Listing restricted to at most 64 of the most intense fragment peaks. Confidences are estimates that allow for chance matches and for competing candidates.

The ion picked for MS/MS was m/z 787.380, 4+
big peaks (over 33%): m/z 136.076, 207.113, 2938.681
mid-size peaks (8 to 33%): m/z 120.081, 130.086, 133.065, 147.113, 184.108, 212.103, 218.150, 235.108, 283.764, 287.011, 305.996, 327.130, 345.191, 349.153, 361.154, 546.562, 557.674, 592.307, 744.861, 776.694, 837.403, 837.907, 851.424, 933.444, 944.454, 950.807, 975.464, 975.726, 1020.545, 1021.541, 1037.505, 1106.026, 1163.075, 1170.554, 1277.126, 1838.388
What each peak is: 147.113 y1, 218.150 y2, 592.307 y5, 837.403 y13(2+), 1037.505 y17(2+), 1106.026 y18(2+), 851.424 y21(3+), 933.444 y23(3+), 235.108 b2, 349.153 b3, 944.454 b16(2+), 130.086 y1-NH3, 207.113 a2, 184.108 internal PN-CO, 212.103 internal PN, 361.154 internal NM[+15.9949]V, 120.081 F immonium, 136.076 Y immonium, 837.907 y13(2+) M+1
Assignment: AYNM[+15.9949]VDIIHSVVDEREFFEIMPNYAK
How sure: probable
Molecular formula: C142H212N34O43S2
Monoisotopic mass: 3145.4889 Da
Share of listed intensity explained: 62%
Bonds covered: 10 of 25
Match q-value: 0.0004
Measured neutral mass: 3145.491 Da
Order not shown by the fragments: A1-Y2, M4-V5, D6-I8, S10-D13, E14-E16, F17-M21, P22-Y24

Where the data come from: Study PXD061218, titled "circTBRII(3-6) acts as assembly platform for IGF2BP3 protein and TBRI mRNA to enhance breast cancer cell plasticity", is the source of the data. The sample derives from Homo sapiens. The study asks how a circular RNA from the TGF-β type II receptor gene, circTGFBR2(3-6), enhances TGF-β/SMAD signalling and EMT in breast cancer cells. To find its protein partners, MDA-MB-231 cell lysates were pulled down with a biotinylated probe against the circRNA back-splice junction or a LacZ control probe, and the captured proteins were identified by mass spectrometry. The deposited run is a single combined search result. Digestion enzyme: trypsin. Spectra from Orbitrap Exploris 480, fragmentation method HCD.